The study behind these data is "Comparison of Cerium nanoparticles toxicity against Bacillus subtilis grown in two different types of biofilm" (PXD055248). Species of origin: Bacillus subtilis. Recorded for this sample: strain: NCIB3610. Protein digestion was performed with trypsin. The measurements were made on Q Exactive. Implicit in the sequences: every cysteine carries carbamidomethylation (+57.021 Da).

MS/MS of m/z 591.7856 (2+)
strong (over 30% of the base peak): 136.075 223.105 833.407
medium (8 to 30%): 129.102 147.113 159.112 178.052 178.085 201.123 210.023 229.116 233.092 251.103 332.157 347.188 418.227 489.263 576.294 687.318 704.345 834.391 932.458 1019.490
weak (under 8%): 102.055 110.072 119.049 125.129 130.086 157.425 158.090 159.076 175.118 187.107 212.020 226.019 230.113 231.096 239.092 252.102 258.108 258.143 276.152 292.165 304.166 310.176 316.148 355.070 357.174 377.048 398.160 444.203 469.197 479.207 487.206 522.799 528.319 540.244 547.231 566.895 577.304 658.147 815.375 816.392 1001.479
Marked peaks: 147.113 = y1 +K; 276.152 = y2 +E; 347.188 = y3 +A; 418.227 = y4 +A; 489.263 = y5 +A; 576.294 = y6 +S; 704.345 = y7 +Q; 833.407 = y8 +E; 932.458 = y9 +V; 1019.490 = y10 +S; 251.103 = b2 +YS; 479.207 = b4 +VE; 129.102 = y1-H2O; 130.086 = y1-NH3; 258.143 = y2-H2O; 687.318 = y7-NH3; 815.375 = y8-H2O; 1001.479 = y10-H2O; 233.092 = b2-H2O; 332.157 = b3-H2O; 223.105 = a2; 159.076 = int. SA; 159.112 = int. SV-CO; 187.107 = int. SV; 201.123 = int. VE-CO; 229.116 = int. VE; 230.113 = int. SAA; 258.108 = int. EQ; 316.148 = int. SVE; 357.174 = int. VEQ; 444.203 = int. SVEQ; 102.055 = Imm-E; 136.075 = Imm-Y
Candidates, best first:
1) YSVEQSAAAEK | firm, 99%
Modifications: none
Chemical formula: C50H79N13O20
Intensity explained: 81%
Bonds covered: 10 of 10
Protein match: Flotillin-like protein FloT (floT, O32076)
Species: Bacillus subtilis
Neutral mass: 1181.557 Da
Residues the ladder does not order: none